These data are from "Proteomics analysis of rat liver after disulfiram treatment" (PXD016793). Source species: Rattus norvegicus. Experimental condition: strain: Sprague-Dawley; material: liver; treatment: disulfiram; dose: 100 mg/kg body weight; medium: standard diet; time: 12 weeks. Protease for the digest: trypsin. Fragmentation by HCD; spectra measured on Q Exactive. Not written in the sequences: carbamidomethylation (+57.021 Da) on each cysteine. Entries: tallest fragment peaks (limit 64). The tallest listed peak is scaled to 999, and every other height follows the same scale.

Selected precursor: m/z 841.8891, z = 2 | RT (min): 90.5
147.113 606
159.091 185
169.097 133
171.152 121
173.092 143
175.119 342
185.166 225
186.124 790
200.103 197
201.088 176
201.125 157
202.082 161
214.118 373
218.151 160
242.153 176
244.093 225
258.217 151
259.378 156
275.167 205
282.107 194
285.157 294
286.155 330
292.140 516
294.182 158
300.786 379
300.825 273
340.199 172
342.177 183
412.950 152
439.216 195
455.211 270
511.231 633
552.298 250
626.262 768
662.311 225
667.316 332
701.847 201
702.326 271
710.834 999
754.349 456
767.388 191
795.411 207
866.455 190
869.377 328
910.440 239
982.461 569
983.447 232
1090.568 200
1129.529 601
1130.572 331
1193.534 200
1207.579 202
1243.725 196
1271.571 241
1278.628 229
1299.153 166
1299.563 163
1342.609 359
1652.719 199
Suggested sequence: FDPGHFLDKN[Deamidated]GCFK
Confidence in the match: confident
Mods: deamidation on N10
Chemical formula: C77H107N19O22S
Theoretical neutral mass: 1681.7559 Da
Share of listed intensity explained: 38%
Measured neutral mass: 1681.764 Da
Residues whose order the peaks leave open: F1-D2, G4-H5, G11-C12
Fragment annotation: 710.834 -> y12²⁺ | 626.262 -> y5 | 511.231 -> y4 | 147.113 -> y1 | 1129.529 -> y9 | 982.461 -> y8 | 292.140 -> PGH internal | 754.349 -> y6 | 667.316 -> PGHFLD internal | 869.377 -> y7 | 702.326 -> y12-NH3²⁺ | 662.311 -> y11²⁺ | 294.182 -> y2